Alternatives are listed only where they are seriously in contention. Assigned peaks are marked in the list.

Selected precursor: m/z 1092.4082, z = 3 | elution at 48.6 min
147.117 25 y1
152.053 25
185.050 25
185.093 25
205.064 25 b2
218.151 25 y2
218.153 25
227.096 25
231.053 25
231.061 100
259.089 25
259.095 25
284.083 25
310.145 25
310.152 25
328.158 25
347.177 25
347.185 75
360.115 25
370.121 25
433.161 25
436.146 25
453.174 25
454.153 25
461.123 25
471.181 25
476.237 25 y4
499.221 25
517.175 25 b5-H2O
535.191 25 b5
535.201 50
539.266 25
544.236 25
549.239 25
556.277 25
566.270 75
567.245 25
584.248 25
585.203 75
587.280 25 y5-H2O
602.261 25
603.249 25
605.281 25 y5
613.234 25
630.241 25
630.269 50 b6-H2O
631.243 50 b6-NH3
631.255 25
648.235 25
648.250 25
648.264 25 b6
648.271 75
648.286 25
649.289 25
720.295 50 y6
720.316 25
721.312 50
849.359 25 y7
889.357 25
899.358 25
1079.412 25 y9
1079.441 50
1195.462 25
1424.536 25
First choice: M[Oxidation]GTNDLPETTDDEEGDDDDDDDEDEEEAK - 90%
Modified residues: oxidation on M1 | Elemental formula: C124H183N31O71S | Calculated mass: 3274.1383 Da | Error: +19.7 ppm | Matched intensity: 21% | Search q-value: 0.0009

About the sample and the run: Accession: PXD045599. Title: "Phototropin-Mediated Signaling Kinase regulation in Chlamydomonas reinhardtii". organism=Chlamydomonas reinhardtii. Peptides were produced with trypsin as the protease. The mass spectrometer was TripleTOF 5600.